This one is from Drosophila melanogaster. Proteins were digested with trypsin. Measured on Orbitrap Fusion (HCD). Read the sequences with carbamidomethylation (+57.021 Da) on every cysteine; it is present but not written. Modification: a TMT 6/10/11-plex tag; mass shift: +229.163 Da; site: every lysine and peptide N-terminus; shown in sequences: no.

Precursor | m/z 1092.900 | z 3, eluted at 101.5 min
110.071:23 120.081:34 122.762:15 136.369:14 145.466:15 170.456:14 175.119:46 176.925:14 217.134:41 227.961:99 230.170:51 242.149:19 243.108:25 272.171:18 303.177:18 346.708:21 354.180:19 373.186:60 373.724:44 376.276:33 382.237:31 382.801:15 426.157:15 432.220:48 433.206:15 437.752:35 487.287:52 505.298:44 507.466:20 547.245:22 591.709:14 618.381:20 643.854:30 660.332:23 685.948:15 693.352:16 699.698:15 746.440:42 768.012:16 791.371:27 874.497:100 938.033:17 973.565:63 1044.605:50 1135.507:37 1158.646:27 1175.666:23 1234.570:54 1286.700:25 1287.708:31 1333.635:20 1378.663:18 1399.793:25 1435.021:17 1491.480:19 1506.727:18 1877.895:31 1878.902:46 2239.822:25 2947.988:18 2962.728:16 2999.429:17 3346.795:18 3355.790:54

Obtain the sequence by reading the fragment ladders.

The 3+ precursor ion, m/z 1092.900, has neutral mass 3275.678 Da.

y fragments, read from the C-terminus, starting with one water and one proton (19.018):
y1 175.119: +156.101 = R
y2 303.177: +128.058 = Q
y3 432.220: +129.043 = E
y4 547.245: +115.025 = D
y5 660.332: +113.087 = L/I
y6 791.371: +131.039 = M
y? 1135.507: +344.136 = an unread stretch
y? 1234.570: +99.063 = V
y? 1333.635: +99.065 = V
y? 1877.895: +544.260 = an unread stretch
Intact peptide (MH+) less the final y ion: 1398.79 = an unread stretch

b ladder from the N-terminus, baseline proton = 1.007:
b2 505.298: +504.291 = possibly F + Q, after taking off the terminal +229.16
b3 618.381: +113.083 = L/I
b4 746.440: +128.059 = Q
b5 874.497: +128.057 = Q
b6 973.565: +99.068 = V
b7 1044.605: +71.040 = A
b8 1158.646: +114.041 = N
b9 1286.700: +128.054 = Q
b10 1399.793: +113.093 = L/I

Sequence with mass gaps: (504.291 Da)LQQVANQL(544.260 Da)VV(344.136 Da)MLDEQR. L is written for L/I.

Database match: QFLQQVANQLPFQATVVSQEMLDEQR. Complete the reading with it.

504.291 Da is (tmt)-QF, whose residues add up to 504.290.
544.260 Da is PFQAT, whose residues add up to 544.265.
344.136 Da is SQE, whose residues add up to 344.133.
Its calculated mass is 3275.681 Da, and the precursor gives 3275.678.

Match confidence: almost certain
Marked peaks: 120.081 [immonium F], 175.119 [y1], 230.170 [cleaved tag], 242.149 [internal-LQ], 243.108 [internal-NQ], 303.177 [y2], 373.186 [internal-PFQ], 432.220 [y3], 487.287 [b2-H2O], 505.298 [b2], 547.245 [y4], 618.381 [b3], 660.332 [y5], 746.440 [b4], 791.371 [y6], 874.497 [b5], 973.565 [b6], 1044.605 [b7], 1135.507 [y9], 1158.646 [b8], 1234.570 [y10], 1286.700 [b9], 1287.708 [b9 isotope], 1333.635 [y11], 1399.793 [b10], 1877.895 [y16], 1878.902 [y16 isotope]